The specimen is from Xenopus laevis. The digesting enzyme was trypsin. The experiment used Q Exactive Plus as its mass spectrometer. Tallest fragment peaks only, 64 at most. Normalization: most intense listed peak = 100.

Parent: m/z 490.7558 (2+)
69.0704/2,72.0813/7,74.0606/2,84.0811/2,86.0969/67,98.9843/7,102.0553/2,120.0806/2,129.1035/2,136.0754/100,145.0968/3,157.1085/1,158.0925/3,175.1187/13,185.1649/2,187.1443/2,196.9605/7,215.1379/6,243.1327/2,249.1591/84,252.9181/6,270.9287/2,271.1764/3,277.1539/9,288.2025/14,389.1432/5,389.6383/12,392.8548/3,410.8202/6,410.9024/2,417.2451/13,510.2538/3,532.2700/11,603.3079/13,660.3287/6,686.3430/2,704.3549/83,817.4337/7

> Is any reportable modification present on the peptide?
No, nothing to report.

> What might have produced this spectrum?
YITADELR - 0.99

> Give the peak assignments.
- 74.06: imm. T
- 86.10: imm. L/I
- 102.06: imm. E
- 136.08: imm. Y
- 157.11: y1-18
- 158.09: y1-17
- 175.12: y1
- 187.14: int(IT-28)
- 215.14: int(IT)
- 243.13: int(EL)
- 249.16: a2
- 271.18: y2-17
- 277.15: b2
- 288.20: y2
- 417.25: y3
- 532.27: y4
- 603.31: y5
- 686.34: y6-18
- 704.35: y6
- 817.43: y7

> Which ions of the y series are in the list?
y1, y2, y3, y4, y5, y6 and y7.